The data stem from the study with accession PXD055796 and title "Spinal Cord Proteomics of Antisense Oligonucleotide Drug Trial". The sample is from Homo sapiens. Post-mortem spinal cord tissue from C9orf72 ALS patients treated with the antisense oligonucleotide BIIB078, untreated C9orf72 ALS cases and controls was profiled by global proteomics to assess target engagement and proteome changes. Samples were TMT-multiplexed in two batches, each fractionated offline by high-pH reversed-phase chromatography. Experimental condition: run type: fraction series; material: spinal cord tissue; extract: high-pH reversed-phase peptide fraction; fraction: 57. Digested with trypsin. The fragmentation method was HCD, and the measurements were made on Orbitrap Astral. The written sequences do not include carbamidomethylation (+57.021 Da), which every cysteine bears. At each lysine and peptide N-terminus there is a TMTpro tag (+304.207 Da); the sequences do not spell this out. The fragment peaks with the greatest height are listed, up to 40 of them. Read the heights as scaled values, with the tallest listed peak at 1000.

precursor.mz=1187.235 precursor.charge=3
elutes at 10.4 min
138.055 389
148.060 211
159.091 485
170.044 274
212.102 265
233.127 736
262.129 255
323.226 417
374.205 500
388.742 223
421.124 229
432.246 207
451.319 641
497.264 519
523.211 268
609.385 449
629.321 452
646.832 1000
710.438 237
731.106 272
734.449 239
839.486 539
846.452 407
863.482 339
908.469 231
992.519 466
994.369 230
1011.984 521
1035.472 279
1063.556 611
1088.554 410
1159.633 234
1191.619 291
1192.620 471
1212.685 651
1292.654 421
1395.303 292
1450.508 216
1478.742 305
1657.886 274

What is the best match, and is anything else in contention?
QVTTEEAQTWCMENGDYPYLETSAK, probability 99%

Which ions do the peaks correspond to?
159.091 = imm. W; 374.205 = internal PYL; 451.319 = y1; 609.385 = y3; 710.438 = y4; 734.449 = b4; 839.486 = y5; 846.452 = b5-NH3; 863.482 = b5; 992.519 = b6; 1063.556 = b7; 1191.619 = b8; 1212.685 = y8; 1292.654 = b9; 1478.742 = b10

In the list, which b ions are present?
b4, b5, b6, b7, b8, b9 and b10.

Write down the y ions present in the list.
y1, y3, y4, y5 and y8.